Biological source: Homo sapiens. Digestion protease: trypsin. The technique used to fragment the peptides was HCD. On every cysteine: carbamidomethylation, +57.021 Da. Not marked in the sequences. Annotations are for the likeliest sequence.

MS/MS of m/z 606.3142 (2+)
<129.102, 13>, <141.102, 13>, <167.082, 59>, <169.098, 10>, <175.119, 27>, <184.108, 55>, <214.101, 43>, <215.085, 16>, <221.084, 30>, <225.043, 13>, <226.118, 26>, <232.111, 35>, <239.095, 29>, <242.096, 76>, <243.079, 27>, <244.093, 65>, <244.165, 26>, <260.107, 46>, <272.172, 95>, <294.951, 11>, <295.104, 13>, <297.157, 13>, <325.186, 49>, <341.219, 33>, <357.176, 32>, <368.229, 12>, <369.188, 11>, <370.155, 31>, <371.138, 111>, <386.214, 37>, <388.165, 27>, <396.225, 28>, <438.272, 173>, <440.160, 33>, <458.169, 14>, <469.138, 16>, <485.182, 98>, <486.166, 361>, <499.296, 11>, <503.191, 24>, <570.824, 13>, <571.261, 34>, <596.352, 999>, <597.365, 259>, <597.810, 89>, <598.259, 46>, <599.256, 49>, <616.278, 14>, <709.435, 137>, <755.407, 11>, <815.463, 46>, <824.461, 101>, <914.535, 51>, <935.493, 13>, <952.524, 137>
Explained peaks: 175.119 = y1; 272.172 = y2; 386.214 = y3; 499.296 = y4; 596.352 = y5; 709.435 = y6; 824.461 = y7; 952.524 = y8; 260.107 = b2; 388.165 = b3; 503.191 = b4; 616.278 = b5; 369.188 = y3-NH3; 935.493 = y8-NH3; 242.096 = b2-H2O; 243.079 = b2-NH3; 370.155 = b3-H2O; 371.138 = b3-NH3; 485.182 = b4-H2O; 486.166 = b4-NH3; 598.259 = b5-H2O; 232.111 = a2; 244.093 = internal-QD; 325.186 = internal-PIN; 357.176 = internal-QDI; 438.272 = internal-IPIN
Peptide matches: {"QMQDIPINPR": "99%"}
Modifications: none
Theoretical neutral mass: 1210.6128 Da
Intensity explained: 72%
Measured neutral mass: 1210.614 Da
Order not fixed by the main ion series: Q1-M2